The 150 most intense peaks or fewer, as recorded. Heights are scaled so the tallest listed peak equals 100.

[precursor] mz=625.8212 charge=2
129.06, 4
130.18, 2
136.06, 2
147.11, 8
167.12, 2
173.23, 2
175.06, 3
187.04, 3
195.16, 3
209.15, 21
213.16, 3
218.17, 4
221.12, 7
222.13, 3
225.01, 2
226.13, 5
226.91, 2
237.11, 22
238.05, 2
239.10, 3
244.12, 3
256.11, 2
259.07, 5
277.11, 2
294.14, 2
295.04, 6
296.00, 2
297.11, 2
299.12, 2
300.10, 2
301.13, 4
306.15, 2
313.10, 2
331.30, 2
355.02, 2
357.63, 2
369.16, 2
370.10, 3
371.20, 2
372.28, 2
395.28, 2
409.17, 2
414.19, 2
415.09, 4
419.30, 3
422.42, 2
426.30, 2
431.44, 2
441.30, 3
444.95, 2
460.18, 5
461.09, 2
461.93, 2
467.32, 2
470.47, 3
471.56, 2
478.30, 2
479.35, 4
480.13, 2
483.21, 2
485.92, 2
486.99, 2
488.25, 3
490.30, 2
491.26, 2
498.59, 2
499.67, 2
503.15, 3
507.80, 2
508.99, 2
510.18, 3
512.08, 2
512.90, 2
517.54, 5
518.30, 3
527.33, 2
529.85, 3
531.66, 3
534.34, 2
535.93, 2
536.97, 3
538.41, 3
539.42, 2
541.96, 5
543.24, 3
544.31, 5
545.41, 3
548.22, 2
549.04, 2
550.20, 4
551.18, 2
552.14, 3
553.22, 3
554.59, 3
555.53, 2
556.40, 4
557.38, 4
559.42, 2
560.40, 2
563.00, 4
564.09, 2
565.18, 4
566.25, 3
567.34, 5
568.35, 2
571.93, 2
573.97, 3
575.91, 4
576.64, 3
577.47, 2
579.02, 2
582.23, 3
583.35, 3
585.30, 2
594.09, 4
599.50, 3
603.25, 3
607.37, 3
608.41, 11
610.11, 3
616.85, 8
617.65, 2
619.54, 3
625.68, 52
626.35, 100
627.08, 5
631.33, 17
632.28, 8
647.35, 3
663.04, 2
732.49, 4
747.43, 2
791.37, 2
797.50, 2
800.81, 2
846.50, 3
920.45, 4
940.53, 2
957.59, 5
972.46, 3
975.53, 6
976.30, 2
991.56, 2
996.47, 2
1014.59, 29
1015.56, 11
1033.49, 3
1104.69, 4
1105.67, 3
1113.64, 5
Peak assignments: 129.06: y1-H2O, 147.11: y1, 209.15: a2, 218.17: y2, 237.11: b2, 294.14: b3, 331.30: y3, 460.18: y4, 461.09: y4 isotope, 616.85: prec-H2O²⁺, 619.54: b6, 747.43: y7, 791.37: b8, 920.45: b9, 940.53: y9-NH3, 957.59: y9, 996.47: y10-H2O, 1014.59: y10, 1033.49: b10, 1104.69: b11, 1105.67: b11 isotope, 1113.64: y11
What it could be: {"HVGPIDGDELAK": 0.99}
Modifications: none; Formula: C54H87N15O19; Explained intensity: 21%; Cleavages seen: 9 of 11; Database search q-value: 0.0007; Measured neutral mass: 1249.628 Da; Order taken from the database: P4-I5, G7-D8

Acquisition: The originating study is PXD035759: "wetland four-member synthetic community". Sample details: organism: Ruminiclostridium cellulolyticum + Desulfovibrio vulgaris + Methanospirillum hungatei + Methanosaeta concilii; strain: H10 + Hildenborough + JF-1 + GP6; material: cells (quad-culture cell pellet); medium: modified VM medium with 10 g/L cellulose. The protease used was trypsin. Spectra were recorded on LTQ Orbitrap Elite using HCD fragmentation. Fragments were measured at unit resolution, so match them within 0.5 m/z.